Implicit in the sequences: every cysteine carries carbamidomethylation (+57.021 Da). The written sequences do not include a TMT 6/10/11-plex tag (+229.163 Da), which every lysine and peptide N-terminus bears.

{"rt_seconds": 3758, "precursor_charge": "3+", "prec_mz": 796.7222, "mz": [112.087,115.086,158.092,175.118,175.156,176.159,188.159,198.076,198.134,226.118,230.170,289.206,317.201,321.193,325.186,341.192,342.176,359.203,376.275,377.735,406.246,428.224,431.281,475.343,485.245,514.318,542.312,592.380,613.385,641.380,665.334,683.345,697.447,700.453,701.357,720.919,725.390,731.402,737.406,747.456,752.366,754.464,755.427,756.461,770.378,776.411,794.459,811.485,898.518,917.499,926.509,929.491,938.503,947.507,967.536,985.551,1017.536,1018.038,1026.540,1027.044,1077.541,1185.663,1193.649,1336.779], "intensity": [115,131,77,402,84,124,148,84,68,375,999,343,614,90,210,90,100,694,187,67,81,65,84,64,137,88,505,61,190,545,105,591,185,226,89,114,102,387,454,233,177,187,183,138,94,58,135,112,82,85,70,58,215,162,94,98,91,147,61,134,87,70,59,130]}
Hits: {"SPQVLGSSLSVRS(ph)PTGS(ph)PSR": 0.90}
Theoretical neutral mass: 2387.1450 Da | Error: -0.1 ppm | Bonds covered: 11 of 19 | Source protein: B-cell CLL/lymphoma 9-like protein (BCL9L, Q86UU0) | Location: 975-994 | Species: Homo sapiens | Neutral mass: 2387.145 Da | Order not fixed by the main ion series: P2-Q3, L9-S10, V11-R12, S13-S17, P18-S19
Fragment matches: 230.170 [tag ion]; 359.203 [y3]; 317.201 [b1]; 683.345 [y7-H3PO4]; 641.380 [b4]; 542.312 [b3]; 175.118 [y1]; 226.118 [PQ internal]; 289.206 [a1]; 325.186 [PQV internal]; 613.385 [a4]; 754.464 [b5]; 755.427 [b13-H3PO4^2+]; 485.245 [y5-H3PO4]; 794.459 [b6-NH3]; 112.087 [imm(R-NH3)]; 720.919 [b12^2+]; 811.485 [b6]; 342.176 [y3-NH3]; 985.551 [b8]; 967.536 [b8-H2O]; 341.192 [y3-H2O]; 514.318 [a3]; 898.518 [b7]; 158.092 [y1-NH3]; 1185.663 [b10]; 428.224 [y4-H3PO4]

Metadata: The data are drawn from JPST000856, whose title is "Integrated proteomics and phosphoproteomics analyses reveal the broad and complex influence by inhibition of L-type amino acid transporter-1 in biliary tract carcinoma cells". In terms of species, the sample is from Homo sapiens. The sample: strain: KKU-100; material: biliary tract cancer cells; extract: IMAC phosphopeptide enrichment. The proteins were cleaved with trypsin. Data were collected on Q Exactive.